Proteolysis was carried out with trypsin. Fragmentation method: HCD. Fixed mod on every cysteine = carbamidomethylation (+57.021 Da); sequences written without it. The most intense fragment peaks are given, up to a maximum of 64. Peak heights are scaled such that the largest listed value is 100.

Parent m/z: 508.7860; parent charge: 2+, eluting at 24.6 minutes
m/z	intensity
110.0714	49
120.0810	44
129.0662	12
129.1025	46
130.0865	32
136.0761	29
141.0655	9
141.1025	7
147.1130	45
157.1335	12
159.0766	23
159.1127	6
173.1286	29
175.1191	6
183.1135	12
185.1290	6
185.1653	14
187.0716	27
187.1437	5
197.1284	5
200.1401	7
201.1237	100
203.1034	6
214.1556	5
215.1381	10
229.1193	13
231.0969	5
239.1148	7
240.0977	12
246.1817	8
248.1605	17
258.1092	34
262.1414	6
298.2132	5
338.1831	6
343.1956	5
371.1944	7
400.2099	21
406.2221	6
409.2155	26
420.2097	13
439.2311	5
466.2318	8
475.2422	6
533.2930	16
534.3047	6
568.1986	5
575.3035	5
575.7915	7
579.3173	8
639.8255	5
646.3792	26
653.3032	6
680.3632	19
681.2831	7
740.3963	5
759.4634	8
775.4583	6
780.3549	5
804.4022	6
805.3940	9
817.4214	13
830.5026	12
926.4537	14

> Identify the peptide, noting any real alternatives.
GEAIILGDTK
ID confidence: 99%

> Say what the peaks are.
129.1025 y1-18 | 130.0865 y1-17 | 147.1130 y1 | 159.0766 a2 | 187.0716 b2 | 240.0977 b3-18 | 248.1605 y2 | 258.1092 b3 | 298.2132 AII internal | 343.1956 a4 | 371.1944 b4 | 420.2097 y4 | 533.2930 y5 | 646.3792 y6 | 759.4634 y7 | 830.5026 y8
Likely also present: SLHTLFGDK [z=2] - 201.1237 b2 | 262.1414 y2 | 338.1831 b3 | 439.2311 b4 | 466.2318 y4 | 579.3173 y5 | 680.3632 y6 | 817.4214 y7